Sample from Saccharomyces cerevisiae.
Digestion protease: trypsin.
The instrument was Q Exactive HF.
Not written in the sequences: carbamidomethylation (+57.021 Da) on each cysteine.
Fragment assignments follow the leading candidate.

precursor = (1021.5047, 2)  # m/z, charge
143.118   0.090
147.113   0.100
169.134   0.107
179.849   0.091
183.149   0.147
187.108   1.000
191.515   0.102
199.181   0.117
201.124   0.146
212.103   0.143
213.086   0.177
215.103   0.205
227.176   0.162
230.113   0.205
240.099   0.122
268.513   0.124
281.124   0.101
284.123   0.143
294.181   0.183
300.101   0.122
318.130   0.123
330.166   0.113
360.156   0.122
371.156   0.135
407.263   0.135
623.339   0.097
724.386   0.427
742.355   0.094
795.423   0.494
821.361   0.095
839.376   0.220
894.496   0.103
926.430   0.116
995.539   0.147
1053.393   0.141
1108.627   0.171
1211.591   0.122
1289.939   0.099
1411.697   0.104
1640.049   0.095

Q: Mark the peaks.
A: y1 (147.113), a2 (187.108), internal-TV (201.124), internal-TQ-H2O (212.103), b2 (215.103), internal-TQ (230.113), b3-H2O (284.123), y2 (294.181), internal-TSE (318.130), internal-SEL (330.166), b4-H2O (371.156), y3 (407.263), y5 (623.339), y6 (724.386), y7 (795.423), y8 (894.496), y9 (995.539), y10 (1108.627)

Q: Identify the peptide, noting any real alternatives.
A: DVSSTQGMQLTVATSELFK 99%

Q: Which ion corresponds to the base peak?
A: The peak at m/z 187.108 is assigned to a2, which represents the first 2 residues (DV), charge 1+, minus CO.

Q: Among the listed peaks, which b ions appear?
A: b2.